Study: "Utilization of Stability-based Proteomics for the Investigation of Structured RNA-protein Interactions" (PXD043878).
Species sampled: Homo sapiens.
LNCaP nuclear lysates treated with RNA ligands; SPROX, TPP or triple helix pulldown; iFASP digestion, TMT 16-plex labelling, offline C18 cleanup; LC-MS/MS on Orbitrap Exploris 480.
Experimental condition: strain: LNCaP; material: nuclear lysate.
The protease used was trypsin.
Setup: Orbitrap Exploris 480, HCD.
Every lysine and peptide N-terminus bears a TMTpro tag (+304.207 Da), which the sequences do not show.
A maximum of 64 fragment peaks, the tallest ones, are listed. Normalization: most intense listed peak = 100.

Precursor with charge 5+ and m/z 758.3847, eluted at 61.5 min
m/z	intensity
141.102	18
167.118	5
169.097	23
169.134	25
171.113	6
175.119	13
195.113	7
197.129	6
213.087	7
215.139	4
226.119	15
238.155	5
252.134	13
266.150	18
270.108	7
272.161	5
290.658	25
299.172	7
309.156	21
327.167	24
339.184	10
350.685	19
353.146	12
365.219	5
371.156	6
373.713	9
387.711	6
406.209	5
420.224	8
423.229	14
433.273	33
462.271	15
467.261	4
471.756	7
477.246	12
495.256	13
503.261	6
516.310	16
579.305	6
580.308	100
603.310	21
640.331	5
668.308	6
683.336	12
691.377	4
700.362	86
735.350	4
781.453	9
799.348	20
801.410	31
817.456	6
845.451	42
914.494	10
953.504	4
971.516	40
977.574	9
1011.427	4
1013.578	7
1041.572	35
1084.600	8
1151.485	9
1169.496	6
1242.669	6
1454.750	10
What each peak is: y1 +R = 175.119; y5 = 603.310; y6 +P = 700.362; y6(2+) = 350.685; y7 +T = 801.410; y8 +L = 914.494; y9 +G = 971.516; y10 +L = 1084.600; y12 +GT = 1242.669; y14 +PD = 1454.750; b2 +GA = 433.273; b3 +M[+15.9949] = 580.308; b6 +PPA = 845.451; b8 +PV = 1041.572; y6-NH3 = 683.336; y9-H2O = 953.504; b3-CH4SO = 516.310; b6-CH4SO = 781.453; b8-CH4SO = 977.574; a6 = 817.456; a8 = 1013.578; internal PA-CO = 141.102; internal PP-CO = 167.118; internal PA = 169.097; internal PV-CO = 169.134; internal LG = 171.113; internal PP = 195.113; internal PV = 197.129; internal PD = 213.087; internal TL = 215.139; internal PAG = 226.119; internal PPG = 252.134; internal PPA = 266.150; internal PDG = 270.108; internal GTL = 272.161; internal PAGT = 327.167; internal PAPV = 365.219; internal PDGT = 371.156; internal PAPPG = 420.224; internal PPAPV = 462.271; internal PAGTPA = 495.256
Peptide call: GAM[+15.9949]PPAPVPAGTPAPPGPATMM[+15.9949]PDGTLGLTPPTTER
ID confidence: tentative, 50%
Lower-ranked matches: GAM[+15.9949]PPAPVPAGTPAPPGPATM[+15.9949]MPDGTLGLTPPTTER (tentative, 40%)
The doubt is over which residue is modified.
Protein's organism: Homo sapiens | Measured neutral mass: 3786.887 Da